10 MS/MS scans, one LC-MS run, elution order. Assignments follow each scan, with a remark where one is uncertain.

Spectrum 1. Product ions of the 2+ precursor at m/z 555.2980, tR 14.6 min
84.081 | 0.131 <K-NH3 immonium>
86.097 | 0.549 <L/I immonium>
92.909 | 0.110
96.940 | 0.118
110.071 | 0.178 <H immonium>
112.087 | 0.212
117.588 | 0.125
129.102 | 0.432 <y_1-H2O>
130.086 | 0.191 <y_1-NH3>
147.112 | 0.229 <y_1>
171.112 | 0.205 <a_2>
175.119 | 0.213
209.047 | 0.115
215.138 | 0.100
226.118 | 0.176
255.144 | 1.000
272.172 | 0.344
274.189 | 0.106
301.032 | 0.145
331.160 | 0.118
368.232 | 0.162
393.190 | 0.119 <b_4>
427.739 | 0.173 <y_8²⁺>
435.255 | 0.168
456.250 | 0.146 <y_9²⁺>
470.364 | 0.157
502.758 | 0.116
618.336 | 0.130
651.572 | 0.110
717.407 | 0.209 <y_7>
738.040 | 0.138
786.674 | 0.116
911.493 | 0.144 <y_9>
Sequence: TPGHVGAETLK (0.95)
PTMs: none
Calculated mass: 1108.5877 Da
Cleavages seen: 4 of 10
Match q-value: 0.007
Protein's organism: Nitrospira moscoviensis
Neutral mass: 1108.581 Da

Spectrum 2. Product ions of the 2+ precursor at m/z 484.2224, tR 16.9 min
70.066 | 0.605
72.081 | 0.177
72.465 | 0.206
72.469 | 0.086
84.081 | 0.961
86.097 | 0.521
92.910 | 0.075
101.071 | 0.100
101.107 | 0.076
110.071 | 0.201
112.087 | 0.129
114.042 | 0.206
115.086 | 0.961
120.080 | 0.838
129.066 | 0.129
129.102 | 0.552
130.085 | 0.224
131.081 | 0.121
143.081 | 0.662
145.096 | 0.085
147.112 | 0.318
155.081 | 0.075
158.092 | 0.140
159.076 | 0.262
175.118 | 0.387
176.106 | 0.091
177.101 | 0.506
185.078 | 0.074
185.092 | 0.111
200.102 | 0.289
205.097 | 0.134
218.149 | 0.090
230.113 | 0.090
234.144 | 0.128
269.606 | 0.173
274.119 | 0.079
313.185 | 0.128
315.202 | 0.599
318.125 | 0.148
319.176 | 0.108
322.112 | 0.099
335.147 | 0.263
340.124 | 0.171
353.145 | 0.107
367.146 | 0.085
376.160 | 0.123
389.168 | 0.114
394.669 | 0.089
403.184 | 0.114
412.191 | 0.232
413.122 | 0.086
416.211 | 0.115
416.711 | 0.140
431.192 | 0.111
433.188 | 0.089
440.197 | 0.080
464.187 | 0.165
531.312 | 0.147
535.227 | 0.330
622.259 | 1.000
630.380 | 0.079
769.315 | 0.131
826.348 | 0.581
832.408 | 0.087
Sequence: no peptide assigned
Neutral mass: 966.430 Da

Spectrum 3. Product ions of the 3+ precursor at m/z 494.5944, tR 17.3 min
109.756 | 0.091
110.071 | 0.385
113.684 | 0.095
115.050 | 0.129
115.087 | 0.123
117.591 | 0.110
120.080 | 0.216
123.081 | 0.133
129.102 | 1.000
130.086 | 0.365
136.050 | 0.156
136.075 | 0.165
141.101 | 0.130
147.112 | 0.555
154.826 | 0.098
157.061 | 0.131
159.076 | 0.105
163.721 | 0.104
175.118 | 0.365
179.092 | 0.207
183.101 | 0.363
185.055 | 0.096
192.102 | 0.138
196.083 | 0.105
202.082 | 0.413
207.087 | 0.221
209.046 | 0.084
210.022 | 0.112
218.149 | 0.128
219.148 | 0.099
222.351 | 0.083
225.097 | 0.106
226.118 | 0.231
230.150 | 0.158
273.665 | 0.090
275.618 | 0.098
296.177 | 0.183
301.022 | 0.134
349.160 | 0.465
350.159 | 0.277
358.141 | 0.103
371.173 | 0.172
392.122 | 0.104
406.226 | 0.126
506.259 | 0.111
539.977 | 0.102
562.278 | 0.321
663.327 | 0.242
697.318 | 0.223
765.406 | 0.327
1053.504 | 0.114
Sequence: no reliable match
Neutral mass: 1480.761 Da

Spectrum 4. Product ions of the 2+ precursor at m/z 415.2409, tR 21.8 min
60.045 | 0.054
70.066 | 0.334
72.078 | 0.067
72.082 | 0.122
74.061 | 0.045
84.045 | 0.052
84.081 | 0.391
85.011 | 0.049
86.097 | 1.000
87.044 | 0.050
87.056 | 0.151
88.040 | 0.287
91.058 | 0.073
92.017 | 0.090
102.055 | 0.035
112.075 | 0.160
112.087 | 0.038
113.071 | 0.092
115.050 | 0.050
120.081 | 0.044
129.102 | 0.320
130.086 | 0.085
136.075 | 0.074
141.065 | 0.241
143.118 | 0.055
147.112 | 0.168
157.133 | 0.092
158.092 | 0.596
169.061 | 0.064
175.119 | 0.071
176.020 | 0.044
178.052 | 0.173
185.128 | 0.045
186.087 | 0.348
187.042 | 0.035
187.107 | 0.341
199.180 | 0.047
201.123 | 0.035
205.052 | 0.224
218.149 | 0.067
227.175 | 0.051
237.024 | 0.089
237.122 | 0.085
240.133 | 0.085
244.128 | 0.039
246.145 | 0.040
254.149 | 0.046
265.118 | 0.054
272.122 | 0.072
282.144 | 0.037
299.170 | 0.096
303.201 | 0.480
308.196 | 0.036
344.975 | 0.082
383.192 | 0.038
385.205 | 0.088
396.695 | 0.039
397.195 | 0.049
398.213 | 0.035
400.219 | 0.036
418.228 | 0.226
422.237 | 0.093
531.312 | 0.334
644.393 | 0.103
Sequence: no peptide assigned
Neutral mass: 828.467 Da

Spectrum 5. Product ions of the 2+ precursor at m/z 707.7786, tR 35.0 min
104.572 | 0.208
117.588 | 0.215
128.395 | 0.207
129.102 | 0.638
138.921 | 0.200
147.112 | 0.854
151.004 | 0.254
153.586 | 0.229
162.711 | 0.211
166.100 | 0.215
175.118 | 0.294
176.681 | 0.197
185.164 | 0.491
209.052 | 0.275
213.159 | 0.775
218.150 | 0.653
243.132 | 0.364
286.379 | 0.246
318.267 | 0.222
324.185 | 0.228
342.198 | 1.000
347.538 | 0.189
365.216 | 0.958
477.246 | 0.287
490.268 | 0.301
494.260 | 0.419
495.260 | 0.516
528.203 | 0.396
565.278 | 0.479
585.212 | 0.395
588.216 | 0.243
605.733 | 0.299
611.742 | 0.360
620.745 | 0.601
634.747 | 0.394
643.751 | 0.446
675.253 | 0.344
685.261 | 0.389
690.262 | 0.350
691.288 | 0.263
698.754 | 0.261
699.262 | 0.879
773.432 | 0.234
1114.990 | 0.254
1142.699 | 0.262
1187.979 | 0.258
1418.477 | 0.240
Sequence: not identified
Neutral mass: 1413.543 Da

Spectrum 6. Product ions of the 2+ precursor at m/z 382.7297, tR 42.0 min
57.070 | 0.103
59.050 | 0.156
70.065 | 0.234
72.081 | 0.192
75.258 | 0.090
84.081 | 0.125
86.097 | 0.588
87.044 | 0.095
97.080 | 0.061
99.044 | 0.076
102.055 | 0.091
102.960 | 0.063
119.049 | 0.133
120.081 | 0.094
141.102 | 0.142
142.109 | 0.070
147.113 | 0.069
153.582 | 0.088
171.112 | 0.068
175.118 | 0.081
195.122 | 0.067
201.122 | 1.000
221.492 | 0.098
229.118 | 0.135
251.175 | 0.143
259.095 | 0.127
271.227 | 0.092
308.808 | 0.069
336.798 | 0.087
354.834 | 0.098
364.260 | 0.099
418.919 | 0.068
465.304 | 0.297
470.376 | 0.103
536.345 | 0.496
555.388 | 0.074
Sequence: unidentified
Neutral mass: 763.445 Da

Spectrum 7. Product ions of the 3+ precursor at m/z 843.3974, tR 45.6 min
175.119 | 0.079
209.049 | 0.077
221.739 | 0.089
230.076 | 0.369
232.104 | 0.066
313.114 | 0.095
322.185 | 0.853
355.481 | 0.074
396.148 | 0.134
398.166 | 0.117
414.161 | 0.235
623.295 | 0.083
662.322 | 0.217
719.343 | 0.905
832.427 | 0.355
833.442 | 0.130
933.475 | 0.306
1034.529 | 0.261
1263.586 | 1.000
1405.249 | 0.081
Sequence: unidentified
Neutral mass: 2527.170 Da

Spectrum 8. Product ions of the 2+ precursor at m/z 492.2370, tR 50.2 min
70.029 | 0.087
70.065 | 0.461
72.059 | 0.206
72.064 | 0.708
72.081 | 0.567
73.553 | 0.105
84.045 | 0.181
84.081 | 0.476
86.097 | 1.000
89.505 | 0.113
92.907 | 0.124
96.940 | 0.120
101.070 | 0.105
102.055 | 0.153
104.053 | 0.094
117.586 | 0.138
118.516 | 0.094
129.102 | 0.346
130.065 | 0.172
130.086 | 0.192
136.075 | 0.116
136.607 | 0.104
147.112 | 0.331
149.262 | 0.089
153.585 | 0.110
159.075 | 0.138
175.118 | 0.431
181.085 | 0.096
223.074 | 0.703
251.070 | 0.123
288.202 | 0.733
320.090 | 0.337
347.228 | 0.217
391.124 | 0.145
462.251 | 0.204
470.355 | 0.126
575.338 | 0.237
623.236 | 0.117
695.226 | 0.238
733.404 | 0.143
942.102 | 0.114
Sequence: unassigned
Neutral mass: 982.459 Da

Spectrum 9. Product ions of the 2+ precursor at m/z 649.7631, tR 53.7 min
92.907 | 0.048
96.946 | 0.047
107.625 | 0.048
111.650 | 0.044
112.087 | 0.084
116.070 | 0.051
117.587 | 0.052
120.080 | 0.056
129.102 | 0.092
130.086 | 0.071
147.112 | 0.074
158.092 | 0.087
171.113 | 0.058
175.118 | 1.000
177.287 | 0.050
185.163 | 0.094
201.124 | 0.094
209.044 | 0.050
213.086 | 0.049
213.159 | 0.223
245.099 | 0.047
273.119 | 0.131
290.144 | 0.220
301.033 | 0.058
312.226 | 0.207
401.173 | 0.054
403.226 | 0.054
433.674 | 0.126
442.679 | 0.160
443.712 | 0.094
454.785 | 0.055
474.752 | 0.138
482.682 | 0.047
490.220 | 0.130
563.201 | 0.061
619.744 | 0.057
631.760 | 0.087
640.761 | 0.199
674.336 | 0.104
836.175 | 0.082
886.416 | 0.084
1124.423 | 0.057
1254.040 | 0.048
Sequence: unknown
Neutral mass: 1297.512 Da

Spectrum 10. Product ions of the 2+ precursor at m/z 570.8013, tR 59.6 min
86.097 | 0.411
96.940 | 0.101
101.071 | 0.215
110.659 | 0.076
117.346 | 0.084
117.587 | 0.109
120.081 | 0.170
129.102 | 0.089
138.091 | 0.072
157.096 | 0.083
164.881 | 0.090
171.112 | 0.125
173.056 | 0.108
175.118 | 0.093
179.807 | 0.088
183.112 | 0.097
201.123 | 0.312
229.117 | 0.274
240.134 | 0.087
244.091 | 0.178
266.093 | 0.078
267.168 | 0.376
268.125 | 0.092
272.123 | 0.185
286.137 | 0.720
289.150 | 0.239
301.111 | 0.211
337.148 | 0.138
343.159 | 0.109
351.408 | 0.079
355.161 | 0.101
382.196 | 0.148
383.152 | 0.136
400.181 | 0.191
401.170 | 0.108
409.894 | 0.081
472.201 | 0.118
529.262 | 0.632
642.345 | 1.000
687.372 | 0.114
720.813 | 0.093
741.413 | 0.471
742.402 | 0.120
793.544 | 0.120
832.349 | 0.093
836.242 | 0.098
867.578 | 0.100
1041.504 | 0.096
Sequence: unassigned
Neutral mass: 1139.588 Da

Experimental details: The sample was obtained from Nitrospira moscoviensis. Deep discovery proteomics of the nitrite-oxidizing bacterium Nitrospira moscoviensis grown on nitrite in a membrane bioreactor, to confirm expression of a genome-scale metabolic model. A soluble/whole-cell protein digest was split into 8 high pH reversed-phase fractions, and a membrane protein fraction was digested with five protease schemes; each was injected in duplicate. Sample conditions: run type: fraction series; strain: M-1; genome: NZ_CP011801.1; material: cells; medium: NOB mineral salts medium with nitrite; setting: membrane bioreactor, steady state; extract: soluble protein fraction, high pH reversed-phase fractionated; fraction: high pH fraction 2. Proteins were cut into peptides with trypsin. Instrument | Q Exactive.